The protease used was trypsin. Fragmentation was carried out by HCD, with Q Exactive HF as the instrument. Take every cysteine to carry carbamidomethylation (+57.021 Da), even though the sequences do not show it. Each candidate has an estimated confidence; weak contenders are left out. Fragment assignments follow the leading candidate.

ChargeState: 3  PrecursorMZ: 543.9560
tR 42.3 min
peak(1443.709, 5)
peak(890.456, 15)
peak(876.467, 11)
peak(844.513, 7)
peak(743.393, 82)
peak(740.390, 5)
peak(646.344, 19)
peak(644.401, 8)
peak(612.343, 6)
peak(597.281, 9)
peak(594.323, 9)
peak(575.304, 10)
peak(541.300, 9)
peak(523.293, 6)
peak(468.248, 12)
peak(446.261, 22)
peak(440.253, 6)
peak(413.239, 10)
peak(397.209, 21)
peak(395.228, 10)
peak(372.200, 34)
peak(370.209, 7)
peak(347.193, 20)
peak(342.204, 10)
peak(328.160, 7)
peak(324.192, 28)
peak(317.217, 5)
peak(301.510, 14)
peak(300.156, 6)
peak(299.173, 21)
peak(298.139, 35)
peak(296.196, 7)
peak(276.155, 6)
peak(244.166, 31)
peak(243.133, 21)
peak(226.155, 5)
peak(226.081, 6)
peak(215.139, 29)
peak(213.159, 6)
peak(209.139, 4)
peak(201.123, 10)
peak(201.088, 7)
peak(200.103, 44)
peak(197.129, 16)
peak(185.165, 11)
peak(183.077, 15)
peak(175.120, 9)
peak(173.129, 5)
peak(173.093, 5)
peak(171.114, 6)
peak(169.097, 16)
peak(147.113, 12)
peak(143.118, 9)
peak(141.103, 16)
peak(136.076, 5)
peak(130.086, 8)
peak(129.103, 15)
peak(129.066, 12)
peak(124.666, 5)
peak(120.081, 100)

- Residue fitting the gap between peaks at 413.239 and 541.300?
  The two peaks differ by 128.061; this matches glutamine (Q), residue mass 128.059.

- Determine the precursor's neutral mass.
  1628.846 Da, the result of (m/z minus 1.00728) times 3.

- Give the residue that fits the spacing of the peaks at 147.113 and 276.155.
  The difference is 129.042, which corresponds to glutamate (E), residue mass 129.043.

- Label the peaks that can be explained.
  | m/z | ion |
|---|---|
| 147.113 | y1 +K |
| 276.155 | y2 +E |
| 347.193 | y3 +A |
| 446.261 | y4 +V |
| 575.304 | y5 +E |
| 646.344 | y6 +A |
| 743.393 | y7 +P |
| 372.200 | y7++ |
| 890.456 | y8 +F |
| 243.133 | b2 +EI |
| 342.204 | b3 +V |
| 413.239 | b4 +A |
| 541.300 | b5 +Q |
| 612.343 | b6 +A |
| 740.390 | b7 +Q |
| 129.103 | y1-H2O |
| 130.086 | y1-NH3 |
| 324.192 | b3-H2O |
| 395.228 | b4-H2O |
| 523.293 | b5-H2O |
| 594.323 | b6-H2O |
| 215.139 | a2 |
| 141.103 | int PA-CO |
| 143.118 | int VA-CO |
| 169.097 | int PA |
| 171.114 | int VA |
| 173.093 | int AE-CO |
| 183.077 | int AE-H2O |
| 185.165 | int IV-CO |
| 200.103 | int AQ |
| 201.088 | int AE |
| 213.159 | int IV |
| 298.139 | int PAE |
| 299.173 | int VAQ |
| 300.156 | int AEV |
| 328.160 | int QAQ |
| 370.209 | int VAQA |
| 397.209 | int PAEV |
| 468.248 | int PAEVA |
| 120.081 | Imm-F |

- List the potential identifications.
  EIVAQAQFPAEVAEK (high)